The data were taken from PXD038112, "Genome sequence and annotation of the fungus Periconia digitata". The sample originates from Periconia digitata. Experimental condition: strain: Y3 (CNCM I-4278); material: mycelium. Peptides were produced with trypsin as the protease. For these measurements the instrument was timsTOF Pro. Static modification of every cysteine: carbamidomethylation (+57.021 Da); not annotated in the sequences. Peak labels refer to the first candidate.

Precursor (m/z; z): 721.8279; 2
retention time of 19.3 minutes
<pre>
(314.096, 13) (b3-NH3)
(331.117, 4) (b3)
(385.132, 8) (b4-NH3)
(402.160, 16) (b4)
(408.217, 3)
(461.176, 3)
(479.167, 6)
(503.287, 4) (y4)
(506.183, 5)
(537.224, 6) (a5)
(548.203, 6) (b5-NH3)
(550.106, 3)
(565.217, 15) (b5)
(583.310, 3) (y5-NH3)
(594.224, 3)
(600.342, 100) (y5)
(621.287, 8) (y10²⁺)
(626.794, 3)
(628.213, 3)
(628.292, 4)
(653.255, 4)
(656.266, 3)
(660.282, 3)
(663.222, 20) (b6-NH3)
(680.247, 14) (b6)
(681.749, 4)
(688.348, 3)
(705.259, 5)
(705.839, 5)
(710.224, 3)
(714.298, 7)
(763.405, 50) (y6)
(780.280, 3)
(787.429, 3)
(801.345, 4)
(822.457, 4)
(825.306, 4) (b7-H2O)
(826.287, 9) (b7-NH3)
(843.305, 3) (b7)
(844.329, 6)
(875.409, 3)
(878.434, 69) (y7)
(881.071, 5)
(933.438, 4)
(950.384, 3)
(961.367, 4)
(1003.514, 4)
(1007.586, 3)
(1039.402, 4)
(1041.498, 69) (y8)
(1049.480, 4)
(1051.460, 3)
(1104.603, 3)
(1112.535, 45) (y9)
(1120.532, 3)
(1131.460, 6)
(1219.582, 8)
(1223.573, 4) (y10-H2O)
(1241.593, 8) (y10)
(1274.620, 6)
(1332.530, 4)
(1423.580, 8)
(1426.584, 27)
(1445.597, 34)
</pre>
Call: SNEAYDYPTNIR (99%)
Modified residues: none
Elemental formula: C62H91N17O23
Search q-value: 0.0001
Observed mass: 1441.641 Da
Peptide ends: one end was not made by the enzyme
Order taken from the database: S1-N2, T9-R12